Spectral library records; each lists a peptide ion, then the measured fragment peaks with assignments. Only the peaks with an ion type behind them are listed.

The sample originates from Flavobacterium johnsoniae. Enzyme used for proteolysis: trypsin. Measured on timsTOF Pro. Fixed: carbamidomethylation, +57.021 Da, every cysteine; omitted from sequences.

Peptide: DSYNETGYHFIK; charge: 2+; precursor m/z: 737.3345
m_z 348.12 | I 5 | label b3-H2O
m_z 366.13 | I 2 | label b3
m_z 407.27 | I 5 | label y3
m_z 480.17 | I 2 | label b4
m_z 544.33 | I 8 | label y4
m_z 554.78 | I 6 | label y9^2+
m_z 592.19 | I 3 | label b5-NH3
m_z 609.22 | I 7 | label b5
m_z 707.39 | I 3 | label y5
m_z 728.34 | I 6 | label prec-H2O^2+
m_z 764.41 | I 13 | label y6
m_z 865.45 | I 13 | label y7
m_z 994.50 | I 7 | label y8
m_z 1108.54 | I 15 | label y9
m_z 1214.46 | I 3 | label b10
m_z 1254.58 | I 3 | label y10-NH3
m_z 1271.60 | I 18 | label y10
m_z 1327.58 | I 2 | label b11
m_z 1473.67 | I 100 | label prec
Probability correct: 0.99

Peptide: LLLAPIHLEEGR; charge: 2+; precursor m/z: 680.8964
m_z 298.21 | I 12 | label LLA internal
m_z 340.26 | I 28 | label b3
m_z 361.19 | I 8 | label y3
m_z 475.76 | I 14 | label y8^2+
m_z 490.22 | I 12 | label y4
m_z 603.31 | I 25 | label y5
m_z 624.35 | I 16 | label y11^2+
m_z 740.38 | I 10 | label y6
m_z 758.50 | I 11 | label b7
m_z 853.46 | I 14 | label y7
m_z 950.51 | I 51 | label y8
m_z 1004.52 | I 2 | label y9-NH3
m_z 1021.54 | I 13 | label y9
m_z 1360.80 | I 100 | label prec
Probability correct: 0.99

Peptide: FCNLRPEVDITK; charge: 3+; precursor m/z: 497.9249
m_z 248.16 | I 5 | label y2
m_z 308.11 | I 3 | label b2
m_z 361.24 | I 6 | label y3
m_z 384.23 | I 3 | label NLR internal
m_z 441.20 | I 3 | label PEVD internal
m_z 476.27 | I 4 | label y4
m_z 544.26 | I 4 | label CNLR internal
m_z 575.34 | I 4 | label y5
m_z 663.85 | I 2 | label y11-H2O^2+
m_z 801.44 | I 12 | label y7
m_z 957.53 | I 6 | label y8
m_z 1070.61 | I 11 | label y9
m_z 1131.53 | I 12 | label b9
m_z 1167.65 | I 7 | label y10-NH3
m_z 1184.66 | I 65 | label y10
m_z 1327.67 | I 11 | label b11-H2O
m_z 1344.69 | I 100 | label y11
Probability correct: 0.99